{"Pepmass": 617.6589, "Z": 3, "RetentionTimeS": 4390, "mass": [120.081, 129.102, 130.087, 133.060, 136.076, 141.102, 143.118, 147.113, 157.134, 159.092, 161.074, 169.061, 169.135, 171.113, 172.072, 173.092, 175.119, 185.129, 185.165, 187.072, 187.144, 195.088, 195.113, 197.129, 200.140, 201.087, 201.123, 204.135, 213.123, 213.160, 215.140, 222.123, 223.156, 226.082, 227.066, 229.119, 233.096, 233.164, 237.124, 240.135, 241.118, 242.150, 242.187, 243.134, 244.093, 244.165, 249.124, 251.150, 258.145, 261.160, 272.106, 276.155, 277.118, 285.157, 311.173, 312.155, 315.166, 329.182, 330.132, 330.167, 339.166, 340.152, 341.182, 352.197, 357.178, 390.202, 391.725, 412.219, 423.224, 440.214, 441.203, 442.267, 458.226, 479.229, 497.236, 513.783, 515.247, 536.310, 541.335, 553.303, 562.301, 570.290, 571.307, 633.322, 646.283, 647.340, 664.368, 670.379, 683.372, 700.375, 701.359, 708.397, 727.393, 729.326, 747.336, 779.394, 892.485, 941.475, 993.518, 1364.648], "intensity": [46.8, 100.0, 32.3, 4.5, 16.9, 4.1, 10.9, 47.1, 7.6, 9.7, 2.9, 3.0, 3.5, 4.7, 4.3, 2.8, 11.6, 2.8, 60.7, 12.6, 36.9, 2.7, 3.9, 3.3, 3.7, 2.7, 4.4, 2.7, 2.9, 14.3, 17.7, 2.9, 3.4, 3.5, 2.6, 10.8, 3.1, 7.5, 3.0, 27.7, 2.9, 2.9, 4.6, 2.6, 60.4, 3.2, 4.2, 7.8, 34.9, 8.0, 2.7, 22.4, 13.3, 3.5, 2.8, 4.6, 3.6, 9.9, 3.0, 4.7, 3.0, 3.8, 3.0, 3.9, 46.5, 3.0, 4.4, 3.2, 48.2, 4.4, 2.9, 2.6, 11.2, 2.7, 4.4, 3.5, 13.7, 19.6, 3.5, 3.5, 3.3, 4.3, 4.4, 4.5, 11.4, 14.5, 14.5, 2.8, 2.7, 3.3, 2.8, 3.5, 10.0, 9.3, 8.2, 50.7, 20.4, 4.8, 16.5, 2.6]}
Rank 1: VIKEAEGMTLDQLFEK (99%)
Elemental formula: C82H135N19O27S
Share of listed intensity explained: 75%
Cleavages seen: 12 of 15
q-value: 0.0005
From protein: Lipoprotein (TDE_0186, Q73RA5)
Species: Treponema denticola
Measured neutral mass: 1849.955 Da
Assignments: imm F at 120.081; y1-H2O at 129.102; y1-NH3 at 130.087; y1 at 147.113; int(EG-H2O) at 169.061; int(EA-CO) at 173.092; a2 at 185.165; int(EG) at 187.072; int(TL-CO) at 187.144; int(TL-H2O) at 197.129; int(EA) at 201.087; int(LD-CO) at 201.123; b2 at 213.160; int(TL) at 215.140; int(LD) at 229.119; int(MT) at 233.096; int(LF-CO) at 233.164; int(QL) at 242.150; int(IK) at 242.187; int(DQ) at 244.093; int(FE-CO) at 249.124; y2-H2O at 258.145; int(LF) at 261.160; y2 at 276.155; int(FE) at 277.118; int(KEA-H2O) at 311.173; int(TLD-H2O) at 312.155; int(KEA) at 329.182; int(EAE) at 330.132; int(TLD) at 330.167; int(LDQ) at 357.178; y6++ at 390.202; y3 at 423.224; int(IKEA) at 442.267; int(KEAE) at 458.226; y4 at 536.310; b5 at 541.335; y5-NH3 at 647.340; y5 at 664.368; b6 at 670.379; b7 at 727.393; y6 at 779.394; y7 at 892.485; b9-H2O at 941.475; y8 at 993.518; y12-NH3 at 1364.648

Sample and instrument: The sample was sourced from Treponema denticola ATCC 35405. Sample conditions: strain: ATCC 35405. Proteins were proteolysed with trypsin. Acquisition: HCD on Q Exactive.